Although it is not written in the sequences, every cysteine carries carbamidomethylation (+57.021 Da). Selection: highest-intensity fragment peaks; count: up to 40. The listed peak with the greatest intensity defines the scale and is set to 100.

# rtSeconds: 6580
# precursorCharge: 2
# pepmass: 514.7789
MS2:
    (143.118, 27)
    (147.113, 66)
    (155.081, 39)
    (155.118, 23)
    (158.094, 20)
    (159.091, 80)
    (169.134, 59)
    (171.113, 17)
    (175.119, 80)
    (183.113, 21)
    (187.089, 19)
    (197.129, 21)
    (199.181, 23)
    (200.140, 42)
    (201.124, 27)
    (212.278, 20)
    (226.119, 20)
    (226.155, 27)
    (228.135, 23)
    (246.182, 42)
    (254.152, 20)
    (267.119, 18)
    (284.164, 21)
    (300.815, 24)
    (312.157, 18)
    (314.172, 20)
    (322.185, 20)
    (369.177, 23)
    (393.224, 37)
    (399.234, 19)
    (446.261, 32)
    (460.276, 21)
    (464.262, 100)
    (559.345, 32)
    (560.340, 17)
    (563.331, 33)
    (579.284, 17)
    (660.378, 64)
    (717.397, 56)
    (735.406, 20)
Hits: {"(pyro)-QSIGPVAAFR": "99%"}
Mods: cyclisation to pyroglutamate on the N-terminus; Elemental formula: C47H73N13O13; Theoretical neutral mass: 1027.5451 Da; Mass error: -1.8 ppm; Matched intensity: 32%; Bonds covered: 7 of 9; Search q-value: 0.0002; Stretches of unproven order: Q1-I3
Marked peaks: 158.094 y1-NH3; 175.119 y1; 254.152 internal GPV; 312.157 b3; 322.185 y2; 369.177 b4; 393.224 y3; 464.262 y4; 563.331 y5; 660.378 y6

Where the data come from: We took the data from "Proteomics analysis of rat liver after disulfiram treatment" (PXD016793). The sample under study is from Rattus norvegicus. Recorded for this sample: strain: Sprague-Dawley; material: liver; treatment: disulfiram; dose: 100 mg/kg body weight; medium: standard diet; time: 12 weeks. The protease here was trypsin. MS2 spectra: HCD, acquired on Q Exactive.